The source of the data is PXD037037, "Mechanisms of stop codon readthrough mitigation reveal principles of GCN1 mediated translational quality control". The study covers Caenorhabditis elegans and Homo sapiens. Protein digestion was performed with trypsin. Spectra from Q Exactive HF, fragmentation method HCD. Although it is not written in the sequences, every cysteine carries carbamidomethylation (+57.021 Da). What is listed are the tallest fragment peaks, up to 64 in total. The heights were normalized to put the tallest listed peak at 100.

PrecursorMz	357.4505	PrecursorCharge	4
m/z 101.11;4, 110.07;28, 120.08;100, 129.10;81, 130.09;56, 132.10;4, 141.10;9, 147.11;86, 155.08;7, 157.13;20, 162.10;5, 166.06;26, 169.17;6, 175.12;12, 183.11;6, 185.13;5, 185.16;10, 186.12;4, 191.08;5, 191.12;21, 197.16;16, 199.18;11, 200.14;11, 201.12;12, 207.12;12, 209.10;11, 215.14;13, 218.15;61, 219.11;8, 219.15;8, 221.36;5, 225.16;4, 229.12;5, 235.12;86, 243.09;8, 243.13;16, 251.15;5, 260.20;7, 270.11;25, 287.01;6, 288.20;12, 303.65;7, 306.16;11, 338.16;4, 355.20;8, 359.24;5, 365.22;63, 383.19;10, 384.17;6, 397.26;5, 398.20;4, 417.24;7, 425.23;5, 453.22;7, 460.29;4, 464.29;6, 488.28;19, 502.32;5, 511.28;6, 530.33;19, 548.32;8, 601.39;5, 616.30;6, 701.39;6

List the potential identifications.
PHAFKPGDLVFAK
Confidence: secure, 99%

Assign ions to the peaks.
101.11 → Imm-K
110.07 → Imm-H
120.08 → Imm-F
129.10 → y1-H2O
130.09 → y1-NH3
147.11 → y1
155.08 → internal PG
183.11 → y3^2+
191.12 → internal AF-CO
200.14 → y2-H2O
201.12 → y2-NH3
207.12 → a2
209.10 → internal HA
218.15 → y2
219.11 → internal AF
229.12 → internal DL
235.12 → b2
270.11 → internal PGD
306.16 → b3
365.22 → y3
383.19 → internal PGDL
398.20 → internal KPGD
425.23 → a4
453.22 → b4
464.29 → y4